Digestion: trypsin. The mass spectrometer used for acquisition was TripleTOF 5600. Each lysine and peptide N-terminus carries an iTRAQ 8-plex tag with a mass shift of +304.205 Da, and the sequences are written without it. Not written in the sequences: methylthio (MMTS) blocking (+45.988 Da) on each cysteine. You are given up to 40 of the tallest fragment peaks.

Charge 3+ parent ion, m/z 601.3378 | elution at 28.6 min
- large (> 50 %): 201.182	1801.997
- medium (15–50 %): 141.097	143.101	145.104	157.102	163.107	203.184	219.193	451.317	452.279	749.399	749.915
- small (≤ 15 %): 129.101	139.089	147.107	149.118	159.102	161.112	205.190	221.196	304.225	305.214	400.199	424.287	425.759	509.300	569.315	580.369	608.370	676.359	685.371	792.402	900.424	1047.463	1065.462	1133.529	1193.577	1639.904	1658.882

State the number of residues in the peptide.
Residues: 10.

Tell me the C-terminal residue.
Lysine (K)

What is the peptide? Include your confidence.
FGVQTDRQDK, 99%

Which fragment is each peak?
[(1801.997, "prec"), (451.317, "y1"), (452.279, "b1"), (509.300, "b2"), (608.370, "b3"), (676.359, "b9^2"), (425.759, "y4^2"), (424.287, "a1"), (580.369, "a3"), (305.214, "intact tag")]

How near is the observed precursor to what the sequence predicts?
The mass error is -1.6 ppm, as the calculated m/z is 601.3387.